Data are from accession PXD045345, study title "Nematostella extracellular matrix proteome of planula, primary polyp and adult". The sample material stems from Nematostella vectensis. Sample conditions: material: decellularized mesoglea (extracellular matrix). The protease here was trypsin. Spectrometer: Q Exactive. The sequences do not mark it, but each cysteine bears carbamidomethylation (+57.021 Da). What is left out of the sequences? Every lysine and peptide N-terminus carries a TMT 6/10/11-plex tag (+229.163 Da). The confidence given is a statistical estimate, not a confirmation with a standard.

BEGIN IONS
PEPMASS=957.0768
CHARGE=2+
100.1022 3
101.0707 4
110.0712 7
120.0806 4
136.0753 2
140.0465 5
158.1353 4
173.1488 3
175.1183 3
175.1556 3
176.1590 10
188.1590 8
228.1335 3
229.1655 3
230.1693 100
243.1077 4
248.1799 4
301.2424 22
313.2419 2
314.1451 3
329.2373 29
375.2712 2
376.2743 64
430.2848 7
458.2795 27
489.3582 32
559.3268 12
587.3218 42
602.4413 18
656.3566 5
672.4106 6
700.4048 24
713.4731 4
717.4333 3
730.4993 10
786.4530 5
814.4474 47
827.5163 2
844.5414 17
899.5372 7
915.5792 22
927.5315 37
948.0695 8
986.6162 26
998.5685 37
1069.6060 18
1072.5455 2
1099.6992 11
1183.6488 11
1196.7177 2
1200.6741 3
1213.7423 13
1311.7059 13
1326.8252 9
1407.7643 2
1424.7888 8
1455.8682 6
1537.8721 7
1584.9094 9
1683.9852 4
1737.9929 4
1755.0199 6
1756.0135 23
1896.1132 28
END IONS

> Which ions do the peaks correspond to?
y1 +K at 376.2743, y2 +L at 489.3582, y3 +L at 602.4413, y4 +Q at 730.4993, y5 +N at 844.5414, y6 +A at 915.5792, y7 +A at 986.6162, y8 +L at 1099.6992, y9 +N at 1213.7423, y10 +L at 1326.8252, y11 +E at 1455.8682, y12 +E at 1584.9094, b1 +V at 329.2373, b2 +E at 458.2795, b3 +E at 587.3218, b4 +L at 700.4048, b5 +N at 814.4474, b6 +L at 927.5315, b7 +A at 998.5685, b8 +A at 1069.6060, b9 +N at 1183.6488, b10 +Q at 1311.7059, b11 +L at 1424.7888, b12 +L at 1537.8721, y4-NH3 at 713.4731, y5-NH3 at 827.5163, y9-NH3 at 1196.7177, b11-NH3 at 1407.7643, a1 at 301.2424, a2 at 430.2848, a3 at 559.3268, a4 at 672.4106, a5 at 786.4530, a6 at 899.5372, precursor-H2O^2+ at 948.0695, internal-LN at 228.1335, internal-NQ at 243.1077, internal-ANQ at 314.1451, Imm-Q at 101.0707, cleaved tag at 230.1693

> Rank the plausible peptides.
VEELNLAANQLLK, probability 0.99

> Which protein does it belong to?
Alpha-mannosidase (NEMVEDRAFT_v1g244860, A7SFA1), residues 927 to 939.